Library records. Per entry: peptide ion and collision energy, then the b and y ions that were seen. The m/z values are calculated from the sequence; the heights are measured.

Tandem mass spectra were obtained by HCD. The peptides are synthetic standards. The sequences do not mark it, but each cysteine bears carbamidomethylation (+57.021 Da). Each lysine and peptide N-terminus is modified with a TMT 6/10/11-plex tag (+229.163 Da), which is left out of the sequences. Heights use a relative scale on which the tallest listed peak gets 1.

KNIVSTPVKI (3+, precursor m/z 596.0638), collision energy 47
294.2177 / 0.21 b1^2
294.7177 / 0.05 y3^2
343.2441 / 0.04 y4^2
351.2392 / 1.00 b2^2
407.7812 / 0.59 b3^2
457.3154 / 0.38 b4^2
489.3598 / 0.57 y2
500.8314 / 0.34 b5^2
551.3552 / 0.08 b6^2
587.4281 / 0.14 b1
588.4282 / 0.22 y3
685.4810 / 0.54 y4
701.4710 / 0.31 b2
814.5551 / 0.19 b3
873.5607 / 0.11 y6
913.6235 / 0.09 b4
972.6291 / 0.06 y7
1000.6555 / 0.06 b5

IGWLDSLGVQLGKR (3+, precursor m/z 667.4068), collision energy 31
175.1190 / 0.13 y1
343.2543 / 0.28 b1
351.7448 / 0.02 y4^2
400.2757 / 0.08 b2
415.7741 / 0.05 y5^2
493.8191 / 0.06 y7^2
586.3550 / 0.11 b3
589.3983 / 0.05 y3
593.8771 / 1.00 y9^2
651.3906 / 0.15 y10^2
699.4391 / 0.06 b4
702.4824 / 0.04 y4
707.9326 / 0.14 y11^2
800.9722 / 0.12 y12^2
814.4661 / 0.49 b5
829.4830 / 0.67 y13^2
901.4981 / 0.08 b6
913.5507 / 0.12 b13^2
986.6309 / 0.09 y7
1014.5822 / 0.06 b7
1071.6036 / 0.16 b8
1170.6720 / 0.08 b9
1186.7469 / 0.04 y9
1301.7739 / 0.03 y10

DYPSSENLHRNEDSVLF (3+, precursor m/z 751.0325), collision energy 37
166.0863 / 0.28 y1
279.1703 / 0.26 y2
345.1971 / 0.32 b1
508.2605 / 0.31 b2
636.8065 / 0.02 b9^2
692.3453 / 0.10 b4
714.8571 / 0.09 b10^2
771.8785 / 0.05 b11^2
779.3773 / 0.09 b5
780.3761 / 0.03 y13^2
836.3998 / 0.09 b12^2
893.9133 / 1.00 b13^2
908.4199 / 0.14 b6
937.4293 / 0.62 b14^2
979.4843 / 0.03 y8
986.9636 / 0.16 b15^2
1022.4628 / 0.12 b7
1043.5056 / 0.02 b16^2
1116.5432 / 0.03 y9
1135.5469 / 0.05 b8

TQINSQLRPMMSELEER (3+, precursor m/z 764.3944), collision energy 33
175.1190 / 1.00 y1
304.1616 / 0.94 y2
331.2179 / 0.24 b1
433.2041 / 0.05 y3
459.2765 / 0.39 b2
546.2882 / 0.24 y4
572.3605 / 0.29 b3
585.8433 / 0.24 b8^2
686.4034 / 0.29 b4
699.8899 / 0.06 b10^2
762.3629 / 0.17 y6
773.4355 / 0.17 b5
808.9261 / 0.15 b12^2
873.4474 / 0.52 b13^2
893.4033 / 0.13 y7
901.4941 / 0.20 b6
916.9533 / 0.09 y15^2
929.9894 / 0.14 b14^2
980.9826 / 0.19 y16^2
994.5107 / 0.30 b15^2
1014.5781 / 0.10 b7
1024.4438 / 0.07 y8
1059.0321 / 0.15 b16^2
1121.4966 / 0.93 y9

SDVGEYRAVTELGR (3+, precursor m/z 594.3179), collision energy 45
175.1190 / 0.65 y1
232.1404 / 0.14 y2
317.2022 / 0.13 b1
345.2245 / 0.52 y3
432.2292 / 1.00 b2
451.2643 / 0.05 y8^2
474.2671 / 0.14 y4
518.7667 / 0.12 b7^2
531.2976 / 0.33 b3
532.7960 / 0.45 y9^2
554.2852 / 0.08 b8^2
575.3148 / 0.40 y5
603.8195 / 0.08 b9^2
625.8280 / 0.03 y11^2
654.3433 / 0.09 b10^2
674.3832 / 0.26 y6
675.3622 / 0.47 y12^2
717.3616 / 0.70 b5
718.8646 / 0.15 b11^2
732.8757 / 0.03 y13^2
745.4203 / 0.54 y7
775.4066 / 0.03 b12^2
803.9174 / 0.05 b13^2
880.4250 / 0.09 b6
1193.6273 / 0.03 y10

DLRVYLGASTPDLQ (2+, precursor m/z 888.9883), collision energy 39
147.0764 / 0.61 y1
260.1605 / 0.36 y2
345.1971 / 0.45 b1
458.2812 / 0.09 b2
472.2402 / 0.33 y4
523.8134 / 0.17 b7^2
559.3320 / 0.20 b8^2
573.2878 / 0.05 y5
602.8480 / 0.28 b9^2
614.3823 / 0.10 b3
653.3718 / 0.24 b10^2
759.4117 / 1.00 b12^2
876.5141 / 0.06 b5
989.5981 / 0.05 b6
1046.6196 / 0.09 b7
1117.6567 / 0.06 b8
1204.6887 / 0.07 b9
1305.7365 / 0.11 b10
1432.7794 / 0.08 y13
1517.8162 / 0.15 b12

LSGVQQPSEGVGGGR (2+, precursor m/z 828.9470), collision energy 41
175.1190 / 0.49 y1
232.1404 / 0.09 y2
289.1619 / 0.13 y3
343.2543 / 0.93 b1
346.1833 / 0.33 y4
430.2863 / 0.52 b2
445.2518 / 0.12 y5
487.3078 / 0.98 b3
502.2732 / 1.00 y6
586.3762 / 0.77 b4
631.3158 / 0.10 y7
714.4348 / 0.59 b5
718.3478 / 0.07 y8
815.4006 / 0.54 y9
842.4933 / 0.39 b6
943.4592 / 0.09 y10
1026.5781 / 0.02 b8
1071.5178 / 0.10 y11
1155.6207 / 0.03 b9
1170.5862 / 0.05 y12
1212.6422 / 0.04 b10
1227.6077 / 0.12 y13
1314.6396 / 0.28 y14
1482.7750 / 0.08 b14

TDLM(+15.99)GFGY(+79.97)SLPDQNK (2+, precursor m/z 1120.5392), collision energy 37
331.2179 / 0.15 b1
376.2757 / 0.34 y1
446.2448 / 1.00 b2
490.3187 / 0.22 y2
559.3289 / 0.34 b3
618.3773 / 0.59 y3
706.3643 / 0.07 b4
733.4042 / 0.06 y4
763.3857 / 0.03 b5
830.4570 / 0.88 y5
910.4542 / 0.03 b6
943.5410 / 0.12 y6
967.4756 / 0.02 b7
1030.5730 / 0.16 y7
1273.6027 / 0.02 y8
1330.6241 / 0.06 y9
1534.7140 / 0.03 y11

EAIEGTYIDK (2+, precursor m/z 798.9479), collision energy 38
359.2128 / 0.56 b1
376.2757 / 1.00 y1
430.2499 / 0.70 b2
491.3027 / 0.24 y2
543.3340 / 0.32 b3
604.3867 / 0.12 y3
672.3766 / 0.25 b4
729.3980 / 0.10 b5
767.4501 / 0.10 y4
830.4457 / 0.13 b6
868.4977 / 0.05 y5
925.5192 / 0.13 y6
993.5090 / 0.08 b7
1054.5618 / 0.09 y7
1106.5931 / 0.04 b8
1167.6459 / 0.05 y8
1221.6200 / 0.10 b9
1238.6830 / 0.06 y9

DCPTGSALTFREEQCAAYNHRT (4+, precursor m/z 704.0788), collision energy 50
207.1164 / 0.06 y3^2
264.1379 / 0.01 y4^2
276.1666 / 0.10 y2
345.1971 / 0.76 b1
413.2256 / 0.10 y3
505.2278 / 1.00 b2
512.2321 / 0.02 y12^3
527.2685 / 0.11 y4
561.2548 / 0.02 y13^3
602.2806 / 0.04 b3
625.2726 / 0.01 y10^2
685.3218 / 0.02 y17^3
690.3318 / 0.08 y5
703.3282 / 0.08 b4
704.3290 / 0.02 y18^3
718.3637 / 0.02 b11^2
760.3497 / 0.10 b5
761.3689 / 0.08 y6
832.4060 / 0.04 y7
847.3817 / 0.09 b6
918.4188 / 0.05 b7
992.4366 / 0.02 y8
1031.5029 / 0.02 b8

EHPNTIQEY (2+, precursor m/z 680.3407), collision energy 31
182.0812 / 0.25 y1
311.1237 / 0.03 y2
354.1873 / 0.34 b4^2
359.2128 / 0.14 b1
404.7112 / 0.71 b5^2
439.1823 / 0.08 y3
461.2532 / 0.19 b6^2
496.2717 / 1.00 b2
525.2825 / 0.48 b7^2
589.8038 / 0.43 b8^2
593.3245 / 0.03 b3
707.3674 / 0.20 b4
808.4151 / 0.25 b5
864.4098 / 0.05 y7
921.4991 / 0.42 b6
1049.5577 / 0.14 b7